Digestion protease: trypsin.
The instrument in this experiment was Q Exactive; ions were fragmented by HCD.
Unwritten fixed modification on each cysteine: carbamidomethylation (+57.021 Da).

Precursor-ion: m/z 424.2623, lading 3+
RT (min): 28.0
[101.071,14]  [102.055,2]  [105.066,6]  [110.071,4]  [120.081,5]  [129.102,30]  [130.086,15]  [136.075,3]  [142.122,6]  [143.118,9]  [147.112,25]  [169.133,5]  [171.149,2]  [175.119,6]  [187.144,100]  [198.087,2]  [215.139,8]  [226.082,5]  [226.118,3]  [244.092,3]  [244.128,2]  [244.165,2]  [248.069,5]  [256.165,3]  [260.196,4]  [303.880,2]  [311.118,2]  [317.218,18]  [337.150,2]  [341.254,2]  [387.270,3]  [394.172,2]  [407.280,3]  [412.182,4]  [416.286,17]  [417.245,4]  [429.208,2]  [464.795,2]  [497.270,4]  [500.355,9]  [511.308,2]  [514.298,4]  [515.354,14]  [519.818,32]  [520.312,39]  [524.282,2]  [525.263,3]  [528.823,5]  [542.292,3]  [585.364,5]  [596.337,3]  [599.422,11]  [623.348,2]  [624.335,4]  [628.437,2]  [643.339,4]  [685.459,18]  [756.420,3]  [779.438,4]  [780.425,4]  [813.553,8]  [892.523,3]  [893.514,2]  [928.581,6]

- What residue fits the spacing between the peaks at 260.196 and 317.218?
  The separation is 57.022, consistent with glycine (G) at residue mass 57.021.

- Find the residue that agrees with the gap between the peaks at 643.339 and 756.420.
  The difference is 113.081, which corresponds to leucine or isoleucine (L/I), residue mass 113.084.

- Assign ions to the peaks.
  187.144: a2 | 520.312: y10-NH3 2+ | 519.818: y10-H2O 2+ | 129.102: y1-H2O | 147.112: y1 | 685.459: y7 | 317.218: y3 | 416.286: y4 | 130.086: y1-NH3 | 515.354: y5 | 101.071: imm. Q | 813.553: y8 | 215.139: b2 | 928.581: y9 | 528.823: y10 2+ | 585.364: y11 2+ | 260.196: y2 | 643.339: b6 | 756.420: b7 | 256.165: internal-VVG | 244.092: internal-QD | 407.280: y8 2+ | 244.128: internal-DK | 628.437: y6 | 429.208: internal-QDKG | 464.795: y9 2+

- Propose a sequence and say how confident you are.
  TIQDKGIVVGIK (99%)

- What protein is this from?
  Fructose-bisphosphate aldolase C (ALDOC, P09972), residues 97 to 108.